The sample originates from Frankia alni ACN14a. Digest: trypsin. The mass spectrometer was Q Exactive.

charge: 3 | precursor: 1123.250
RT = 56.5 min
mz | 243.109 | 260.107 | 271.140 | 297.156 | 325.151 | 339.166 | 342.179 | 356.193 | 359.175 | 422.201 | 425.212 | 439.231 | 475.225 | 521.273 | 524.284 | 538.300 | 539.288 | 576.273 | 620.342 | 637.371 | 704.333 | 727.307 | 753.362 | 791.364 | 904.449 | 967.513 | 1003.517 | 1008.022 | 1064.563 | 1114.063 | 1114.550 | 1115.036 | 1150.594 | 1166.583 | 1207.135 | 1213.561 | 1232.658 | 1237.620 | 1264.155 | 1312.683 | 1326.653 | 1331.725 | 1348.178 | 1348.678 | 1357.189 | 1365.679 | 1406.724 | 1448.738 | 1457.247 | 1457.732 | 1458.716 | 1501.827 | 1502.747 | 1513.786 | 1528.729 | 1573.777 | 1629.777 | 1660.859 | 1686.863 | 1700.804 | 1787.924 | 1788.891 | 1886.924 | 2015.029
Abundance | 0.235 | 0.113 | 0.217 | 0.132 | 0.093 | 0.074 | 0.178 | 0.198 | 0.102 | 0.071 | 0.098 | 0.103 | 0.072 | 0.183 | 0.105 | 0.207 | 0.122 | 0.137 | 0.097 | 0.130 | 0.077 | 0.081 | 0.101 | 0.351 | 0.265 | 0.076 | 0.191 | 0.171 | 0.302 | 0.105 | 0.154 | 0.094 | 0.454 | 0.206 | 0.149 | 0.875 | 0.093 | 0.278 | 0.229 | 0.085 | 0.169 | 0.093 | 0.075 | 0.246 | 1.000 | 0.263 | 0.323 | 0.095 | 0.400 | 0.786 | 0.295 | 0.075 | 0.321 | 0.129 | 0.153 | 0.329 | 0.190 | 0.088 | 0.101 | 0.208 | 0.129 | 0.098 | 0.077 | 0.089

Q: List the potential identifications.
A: VNGALTVGENIGDLGGLTIAHQAYVISQGGEASR [firm, 99%]

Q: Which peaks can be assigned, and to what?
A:
  1357.189 y27^2
  1150.594 y23^2
  1457.247 y29^2
  791.364 y8
  1573.777 y15
  1406.724 y28^2
  1502.747 y14
  1064.563 y21^2
  1237.620 y12
  904.449 y9
  1365.679 y13
  1348.678 y27-NH3^2
  243.109 internal NGA
  1264.155 y25^2
  271.140 b3
  538.300 b6-H2O
  1166.583 y11
  356.193 internal NGAL
  1003.517 y10
  342.179 b4
  1008.022 y20^2
  1207.135 y24^2
  576.273 y6
  637.371 b7-H2O
  1513.786 y30^2
  1787.924 y17
  539.288 b6-NH3
  1686.863 y16
  1448.738 y29-NH3^2
  1232.658 b25^2
  325.151 b4-NH3
  2015.029 y20
  704.333 y7
  1348.178 y27-H2O^2

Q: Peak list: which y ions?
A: y6, y7, y8, y9, y10, y11, y12, y13, y14, y15, y16, y17, y20, y21, y23, y24, y25, y27, y28, y29 and y30.

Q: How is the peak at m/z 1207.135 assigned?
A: m/z 1207.135 corresponds to y24^2, i.e. the last 24 residues (IGDLGGLTIAHQAYVISQGGEASR), charge 2+.